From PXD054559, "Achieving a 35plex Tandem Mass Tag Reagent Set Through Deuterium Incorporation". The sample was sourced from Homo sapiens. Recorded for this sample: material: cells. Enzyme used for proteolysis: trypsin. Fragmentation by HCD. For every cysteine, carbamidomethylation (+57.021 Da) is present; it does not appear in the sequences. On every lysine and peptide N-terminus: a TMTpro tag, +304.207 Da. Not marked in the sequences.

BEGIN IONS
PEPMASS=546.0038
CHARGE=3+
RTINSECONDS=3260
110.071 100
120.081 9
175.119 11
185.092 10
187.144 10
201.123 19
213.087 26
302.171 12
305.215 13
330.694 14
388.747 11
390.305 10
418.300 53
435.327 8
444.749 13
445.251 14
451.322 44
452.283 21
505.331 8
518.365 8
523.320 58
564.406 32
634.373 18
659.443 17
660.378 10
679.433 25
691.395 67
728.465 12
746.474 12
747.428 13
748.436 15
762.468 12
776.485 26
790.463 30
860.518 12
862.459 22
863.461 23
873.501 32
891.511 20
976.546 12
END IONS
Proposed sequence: LQISNPDLK (near certain)
Formula: C61[13C]14H128N14[15N]4O21
Explained intensity: 35%
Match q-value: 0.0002
From protein: Interferon regulatory factor 5 (IRF5, Q13568)
Protein positions: 443-451
Species: Homo sapiens
Peak annotations: 305.215 -> cleaved tag, 388.747 -> y4++, 390.305 -> a1, 418.300 -> b1, 451.322 -> y1, 518.365 -> a2, 564.406 -> y2, 659.443 -> b3, 679.433 -> y3, 728.465 -> b4-H2O, 746.474 -> b4, 776.485 -> y4, 860.518 -> b5, 873.501 -> y5-NH3